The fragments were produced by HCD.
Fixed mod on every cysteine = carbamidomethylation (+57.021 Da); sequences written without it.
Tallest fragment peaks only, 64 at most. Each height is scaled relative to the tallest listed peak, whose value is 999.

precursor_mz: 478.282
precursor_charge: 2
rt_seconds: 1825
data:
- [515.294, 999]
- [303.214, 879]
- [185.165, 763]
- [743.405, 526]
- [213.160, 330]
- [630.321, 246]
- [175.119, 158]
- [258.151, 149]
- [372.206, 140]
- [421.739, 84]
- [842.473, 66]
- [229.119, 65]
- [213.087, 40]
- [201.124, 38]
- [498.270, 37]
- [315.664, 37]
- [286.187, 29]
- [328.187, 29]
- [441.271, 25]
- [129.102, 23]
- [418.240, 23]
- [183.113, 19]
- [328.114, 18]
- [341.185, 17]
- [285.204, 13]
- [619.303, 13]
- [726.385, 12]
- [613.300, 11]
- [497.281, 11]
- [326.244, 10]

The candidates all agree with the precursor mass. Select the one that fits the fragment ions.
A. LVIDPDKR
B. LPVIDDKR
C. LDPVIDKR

Best fit: A
Series b and y, matched ions: 14 for A, 5 for B and 6 for C.

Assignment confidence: 0.99
Annotated peaks: y1 at 175.119 | y2 at 303.214 | y3 at 418.240 | y4 at 515.294 | y4 2+ at 258.151 | y5 at 630.321 | y5 2+ at 315.664 | y6 at 743.405 | y6 2+ at 372.206 | y7 at 842.473 | y7 2+ at 421.739 | b2 at 213.160 | b3 at 326.244 | b4 at 441.271 | y2-H2O at 285.204 | y2-NH3 at 286.187 | y4-H2O at 497.281 | y4-NH3 at 498.270 | y5-NH3 at 613.300 | y6-NH3 at 726.385 | a2 at 185.165 | int. ID-CO at 201.124 | int. DP at 213.087 | int. ID at 229.119 | int. DPD at 328.114 | int. VID at 328.187 | int. PDK at 341.185